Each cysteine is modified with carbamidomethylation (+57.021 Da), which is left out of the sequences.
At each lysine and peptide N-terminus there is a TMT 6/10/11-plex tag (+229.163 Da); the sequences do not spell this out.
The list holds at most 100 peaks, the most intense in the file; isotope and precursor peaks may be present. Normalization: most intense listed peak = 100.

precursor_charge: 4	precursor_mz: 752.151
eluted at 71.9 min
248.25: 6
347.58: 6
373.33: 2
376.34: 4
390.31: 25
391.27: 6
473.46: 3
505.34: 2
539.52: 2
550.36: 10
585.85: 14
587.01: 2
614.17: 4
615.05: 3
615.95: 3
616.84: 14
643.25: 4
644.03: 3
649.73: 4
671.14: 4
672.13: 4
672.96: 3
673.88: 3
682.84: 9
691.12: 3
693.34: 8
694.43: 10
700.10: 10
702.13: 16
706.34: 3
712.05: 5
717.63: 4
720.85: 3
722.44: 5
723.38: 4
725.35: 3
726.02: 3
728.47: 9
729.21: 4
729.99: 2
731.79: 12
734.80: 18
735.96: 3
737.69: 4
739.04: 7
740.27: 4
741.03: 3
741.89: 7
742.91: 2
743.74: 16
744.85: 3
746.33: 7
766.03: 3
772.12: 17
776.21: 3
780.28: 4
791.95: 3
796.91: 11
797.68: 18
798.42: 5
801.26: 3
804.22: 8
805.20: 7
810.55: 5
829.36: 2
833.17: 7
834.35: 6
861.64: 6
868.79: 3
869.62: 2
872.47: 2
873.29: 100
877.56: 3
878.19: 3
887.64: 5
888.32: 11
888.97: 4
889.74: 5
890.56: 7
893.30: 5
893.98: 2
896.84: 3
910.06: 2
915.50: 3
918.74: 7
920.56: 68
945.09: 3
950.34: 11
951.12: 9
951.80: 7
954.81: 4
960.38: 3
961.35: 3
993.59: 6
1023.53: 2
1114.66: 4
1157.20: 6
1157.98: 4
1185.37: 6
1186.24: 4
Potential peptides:
#1 ATGPETAGGGAAGGGGGYRPIIQSPGYK 90%
Monoisotopic mass: 3004.5772 Da
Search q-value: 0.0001
Source protein: Proline-rich protein 12 (Prr12, E9PYL2)
Protein's organism: Mus musculus
Observed mass: 3004.575 Da
Order not shown by the fragments: A1-A11, P20-S24, P25-Y27
Fragment ions: y1 (376.34); b11^2 (550.36); b12^2 (585.85); y9^2 (616.84); y4 (693.34); y10^2 (694.43); b16^2 (700.10); b17^2 (728.47); b19^2 (888.32)

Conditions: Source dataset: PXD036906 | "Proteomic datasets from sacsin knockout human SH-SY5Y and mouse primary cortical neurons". This one is from Mus musculus. The sample was digested using trypsin. Fragmentation = CID. Fragment m/z values are accurate only to about 0.5.